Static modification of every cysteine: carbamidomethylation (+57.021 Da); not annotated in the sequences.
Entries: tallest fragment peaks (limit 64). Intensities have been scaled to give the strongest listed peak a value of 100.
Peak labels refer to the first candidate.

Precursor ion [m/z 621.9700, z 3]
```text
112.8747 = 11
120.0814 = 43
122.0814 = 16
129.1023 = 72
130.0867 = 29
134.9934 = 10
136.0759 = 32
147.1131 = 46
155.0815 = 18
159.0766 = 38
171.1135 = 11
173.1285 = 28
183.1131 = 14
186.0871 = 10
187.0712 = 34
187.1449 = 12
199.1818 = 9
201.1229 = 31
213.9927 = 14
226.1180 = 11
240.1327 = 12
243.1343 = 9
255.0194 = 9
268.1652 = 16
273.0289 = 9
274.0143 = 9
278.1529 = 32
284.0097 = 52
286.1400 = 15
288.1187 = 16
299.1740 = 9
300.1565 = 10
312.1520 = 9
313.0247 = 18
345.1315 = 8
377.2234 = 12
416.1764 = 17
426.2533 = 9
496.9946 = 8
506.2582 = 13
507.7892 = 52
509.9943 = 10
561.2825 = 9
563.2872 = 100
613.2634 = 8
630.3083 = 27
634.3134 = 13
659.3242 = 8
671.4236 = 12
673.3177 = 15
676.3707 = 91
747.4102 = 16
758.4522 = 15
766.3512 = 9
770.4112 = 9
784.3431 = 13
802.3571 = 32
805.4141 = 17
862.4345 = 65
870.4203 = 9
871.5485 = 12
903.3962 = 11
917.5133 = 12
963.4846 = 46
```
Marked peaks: y1 +K 147.1131, y2 +M 278.1529, y3 +V 377.2234, y4 +E 506.2582, y5 +G 563.2872, y6 +L 676.3707, y7 +Q(deam) 805.4141, y8 +G 862.4345, y9 +T 963.4846, b4 416.1764, b7 +GSL 673.3177, b8 +E 802.3571, y1-H2O 129.1023, y1-NH3 130.0867, b8-H2O 784.3431, int. GEV 286.1400, int. TGQ(deam) 288.1187, int. GQ(deam)L 300.1565
Matches: {"GDKDGSLEVTGQ(deam)LGEVMK": 0.99}
Modified residues: deamidation on Q12
Mass error: -2.7 ppm
Backbone bonds with an ion: 12 of 17
Protein's organism: Homo sapiens
Neutral mass: 1862.888 Da

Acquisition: Sample from Homo sapiens. Peptides were generated by digestion with trypsin. These are HCD spectra.